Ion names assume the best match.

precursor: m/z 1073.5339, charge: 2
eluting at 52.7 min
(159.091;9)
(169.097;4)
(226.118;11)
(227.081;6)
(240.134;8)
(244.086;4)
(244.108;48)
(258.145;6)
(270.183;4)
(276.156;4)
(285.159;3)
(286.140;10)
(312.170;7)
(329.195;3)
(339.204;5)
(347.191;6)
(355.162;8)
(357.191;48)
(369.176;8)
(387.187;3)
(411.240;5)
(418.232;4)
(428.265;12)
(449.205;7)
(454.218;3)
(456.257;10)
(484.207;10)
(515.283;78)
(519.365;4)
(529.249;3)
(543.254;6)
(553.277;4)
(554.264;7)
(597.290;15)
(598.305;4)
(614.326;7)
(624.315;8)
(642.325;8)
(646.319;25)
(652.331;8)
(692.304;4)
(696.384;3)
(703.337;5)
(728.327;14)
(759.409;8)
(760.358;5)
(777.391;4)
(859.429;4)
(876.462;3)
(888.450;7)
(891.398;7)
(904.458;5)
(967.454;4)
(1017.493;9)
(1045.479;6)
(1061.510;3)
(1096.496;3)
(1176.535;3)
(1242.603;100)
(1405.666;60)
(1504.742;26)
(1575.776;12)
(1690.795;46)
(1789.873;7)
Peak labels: 276.156 (y2+) | 347.191 (y3+) | 418.232 (y4+) | 515.283 (y5+) | 646.319 (y6+) | 759.409 (y7+) | 888.450 (y8+) | 1017.493 (y9+) | 1242.603 (y11+) | 1405.666 (y12+) | 703.337 (y12++) | 1504.742 (y13+) | 1575.776 (y14+) | 1690.795 (y15+) | 1789.873 (y16+) | 244.108 (b2+) | 357.191 (b3+) | 456.257 (b4+) | 642.325 (b6+) | 904.458 (b8+) | 258.145 (y2-H2O+) | 553.277 (b5-H2O+) | 554.264 (b5-NH3+) | 624.315 (b6-H2O+) | 329.195 (a3+) | 428.265 (a4+) | 614.326 (a6+) | 876.462 (a8+) | 169.097 (int PA) | 226.118 (int PQ) | 240.134 (int PAA) | 270.183 (int GLV) | 286.140 (int VN(+0.98)A) | 355.162 (int PQE) | 369.176 (int PAAE) | 449.205 (int N(+0.98)AVY) | 484.207 (int PQEE) | 597.290 (int PQEEL) | 728.327 (int PQEELM) | 159.091 (immonium W)
Rank 1: WGLVN(+0.98)AVYPQEELMPAAEK
Confidence in the match: 99%
PTMs: deamidation on N5 | Calculated mass: 2145.0452 Da | Precursor mass error: +3.7 ppm | Share of listed intensity explained: 86% | Bond coverage: 15 of 18 | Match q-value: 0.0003 | Source protein: short-chain-enoyl-CoA hydratase (crt, E6MHW1) | Residues: 173-191 | Protein's organism: Pseudoramibacter alactolyticus | Order taken from the database: W1-G2, P9-Q10, E18-K19

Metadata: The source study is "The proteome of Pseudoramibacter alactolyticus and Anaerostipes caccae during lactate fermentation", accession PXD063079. The study covers Anaerostipes caccae and Pseudoramibacter alactolyticus. The sample: material: cells; time: mid-exponential phase. Protease: trypsin. The peptide ions were fragmented by HCD; the mass spectrometer was Q Exactive.